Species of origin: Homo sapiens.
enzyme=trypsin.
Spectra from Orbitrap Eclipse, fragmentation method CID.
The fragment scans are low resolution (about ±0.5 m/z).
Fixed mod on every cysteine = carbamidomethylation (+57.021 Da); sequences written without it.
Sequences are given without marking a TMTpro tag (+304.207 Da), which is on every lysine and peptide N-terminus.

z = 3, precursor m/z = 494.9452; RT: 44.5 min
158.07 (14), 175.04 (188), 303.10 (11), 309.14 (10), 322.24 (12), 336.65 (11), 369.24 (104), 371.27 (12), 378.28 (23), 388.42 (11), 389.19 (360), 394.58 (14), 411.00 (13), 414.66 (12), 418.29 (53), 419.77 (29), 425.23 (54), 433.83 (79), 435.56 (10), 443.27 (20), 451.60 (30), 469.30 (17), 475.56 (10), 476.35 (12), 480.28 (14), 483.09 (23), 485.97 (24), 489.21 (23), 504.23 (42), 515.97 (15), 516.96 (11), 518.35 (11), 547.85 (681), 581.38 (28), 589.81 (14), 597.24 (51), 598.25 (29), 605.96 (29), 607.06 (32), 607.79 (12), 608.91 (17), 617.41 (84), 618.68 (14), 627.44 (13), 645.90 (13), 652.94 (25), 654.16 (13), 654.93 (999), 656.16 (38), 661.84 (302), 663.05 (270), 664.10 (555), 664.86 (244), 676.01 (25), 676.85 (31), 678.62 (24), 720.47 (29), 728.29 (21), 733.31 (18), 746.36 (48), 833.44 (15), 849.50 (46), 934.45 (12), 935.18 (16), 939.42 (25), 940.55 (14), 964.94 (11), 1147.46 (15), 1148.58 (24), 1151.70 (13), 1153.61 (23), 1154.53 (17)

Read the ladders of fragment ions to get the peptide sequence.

The precursor sits at m/z 494.9452 with charge 3+, so the neutral mass is 1481.814 Da.

y ions: C-terminus first, starting mass water plus a proton (19.018):
y1 175.04: +156.02 = R
y3 389.19: +214.15 = tentatively D + V, or L/I + T, order unknown
y4 504.23: +115.04 = D
y5 617.41: +113.18 = L/I
y6 746.36: +128.95 = E
The whole peptide (MH+) lies 736.46 above the last y ion, matching tentatively K(+304.21), after taking off the terminal +304.21

b series from the N-terminal end, starting value H+ (1.007):
b1 418.29: +417.28 = L/I with the terminal +304.21
b2 581.38: +163.09 = Y

The complement of y 746.36 lies 156.09 from b 581.38: R

Putting the steps together: LYRELD[214.15]R. This is not a full sequence. Read L as L or I.

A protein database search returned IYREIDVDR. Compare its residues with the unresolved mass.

The gap of 214.15 is VD, calculated 214.095.
Whole peptide: calculated 1481.816 Da, measured 1481.814.

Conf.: high, 99%
Assigned peaks: 175.04 = y1, 389.19 = y3, 504.23 = y4, 617.41 = y5, 746.36 = y6, 451.60 = y7^2, 418.29 = b1, 581.38 = b2, 369.24 = b3^2, 433.83 = b4^2, 547.85 = b6^2, 654.93 = b8^2, 720.47 = b3-17, 849.50 = b4-17